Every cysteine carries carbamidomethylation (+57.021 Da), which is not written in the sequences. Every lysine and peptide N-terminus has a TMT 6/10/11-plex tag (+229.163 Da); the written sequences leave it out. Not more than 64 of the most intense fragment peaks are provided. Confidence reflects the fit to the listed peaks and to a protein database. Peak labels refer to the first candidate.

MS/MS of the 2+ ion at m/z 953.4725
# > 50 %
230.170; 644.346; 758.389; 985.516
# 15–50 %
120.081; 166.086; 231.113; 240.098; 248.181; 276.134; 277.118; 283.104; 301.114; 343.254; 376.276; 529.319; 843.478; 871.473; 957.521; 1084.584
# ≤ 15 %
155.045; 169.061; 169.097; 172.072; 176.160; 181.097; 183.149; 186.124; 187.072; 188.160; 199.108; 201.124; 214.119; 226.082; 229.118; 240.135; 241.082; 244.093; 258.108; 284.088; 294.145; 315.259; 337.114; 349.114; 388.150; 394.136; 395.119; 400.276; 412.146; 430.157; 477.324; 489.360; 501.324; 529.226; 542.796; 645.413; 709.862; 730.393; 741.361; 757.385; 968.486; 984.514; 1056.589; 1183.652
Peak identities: 120.081 (imm. F), 166.086 (y1), 169.061 (GE-H2O internal), 172.072 (GN internal), 186.124 (NV-CO internal), 187.072 (GE internal), 201.124 (VE-CO internal), 214.119 (NV internal), 226.082 (NE-H2O internal), 229.118 (VE internal), 230.170 (cleaved tag), 240.098 (EQ-H2O internal), 244.093 (NE internal), 258.108 (EQ internal), 276.134 (y2-H2O), 277.118 (y2-NH3), 283.104 (EGN-H2O internal), 294.145 (y2), 301.114 (EGN internal), 315.259 (a1), 343.254 (b1), 400.276 (b2), 430.157 (EGNE internal), 501.324 (a3), 529.319 (b3), 644.346 (b4), 730.393 (a5), 741.361 (b5-NH3), 758.389 (b5), 843.478 (a6), 871.473 (b6), 957.521 (a7), 968.486 (b7-NH3), 985.516 (b7), 1056.589 (a8), 1084.584 (b8), 1183.652 (b9)
Ranked matches:
1. LGEDNINVVEGNEQF [very strong, 99%]
Precursor error: -0.7 ppm; Intensity explained: 78%; Cleavages seen: 11 of 14; Taxon: Bos taurus; Observed mass: 1904.930 Da; Specificity: one end was not made by the enzyme

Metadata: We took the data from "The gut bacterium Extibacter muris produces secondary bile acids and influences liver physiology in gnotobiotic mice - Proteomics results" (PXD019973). Source organism: Mus musculus. Recorded for this sample: material: liver. Enzymatic digestion was performed using trypsin. For these measurements the instrument was Q Exactive HF.